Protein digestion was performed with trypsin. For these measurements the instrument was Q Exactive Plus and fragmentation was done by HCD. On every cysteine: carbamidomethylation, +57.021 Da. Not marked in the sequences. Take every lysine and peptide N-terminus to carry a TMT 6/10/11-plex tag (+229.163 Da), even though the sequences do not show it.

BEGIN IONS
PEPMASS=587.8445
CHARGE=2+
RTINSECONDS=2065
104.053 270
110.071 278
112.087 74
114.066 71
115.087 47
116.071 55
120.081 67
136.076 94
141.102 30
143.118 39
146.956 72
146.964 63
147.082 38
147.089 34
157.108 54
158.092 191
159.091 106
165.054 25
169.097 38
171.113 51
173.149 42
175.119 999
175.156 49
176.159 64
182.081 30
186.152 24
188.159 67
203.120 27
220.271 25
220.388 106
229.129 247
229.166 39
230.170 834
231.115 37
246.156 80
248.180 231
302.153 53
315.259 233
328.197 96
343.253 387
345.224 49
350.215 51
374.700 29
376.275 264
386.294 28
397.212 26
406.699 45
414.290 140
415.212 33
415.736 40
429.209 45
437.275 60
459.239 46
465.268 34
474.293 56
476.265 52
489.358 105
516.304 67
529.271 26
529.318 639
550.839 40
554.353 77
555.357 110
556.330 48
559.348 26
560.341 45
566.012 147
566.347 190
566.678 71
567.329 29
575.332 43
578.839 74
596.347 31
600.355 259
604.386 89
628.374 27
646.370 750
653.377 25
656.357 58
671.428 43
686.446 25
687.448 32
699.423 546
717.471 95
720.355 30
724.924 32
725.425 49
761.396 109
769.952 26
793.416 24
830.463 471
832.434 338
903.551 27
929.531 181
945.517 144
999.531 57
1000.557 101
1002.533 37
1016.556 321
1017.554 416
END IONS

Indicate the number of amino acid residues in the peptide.
9 residues long.

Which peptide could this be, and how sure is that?
LADAVMVAR (firm)

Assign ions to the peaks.
immonium M at 104.053 | immonium R-NH3 at 112.087 | AV-CO internal at 143.118 | y1-H2O at 157.108 | y1-NH3 at 158.092 | AV internal at 171.113 | y1 at 175.119 | VM-CO internal at 203.120 | y2-NH3 at 229.129 | cleaved tag at 230.170 | VM internal at 231.115 | y2 at 246.156 | AVM internal at 302.153 | a1 at 315.259 | y3-NH3 at 328.197 | b1 at 343.253 | y3 at 345.224 | a2 at 386.294 | b2 at 414.290 | y4-NH3 at 459.239 | y4 at 476.265 | b3 at 529.318 | y5 at 575.332 | p-H2O²⁺ at 578.839 | b4 at 600.355 | y6 at 646.370 | a5 at 671.428 | b5 at 699.423 | y7 at 761.396 | b6 at 830.463 | y8 at 832.434 | b7 at 929.531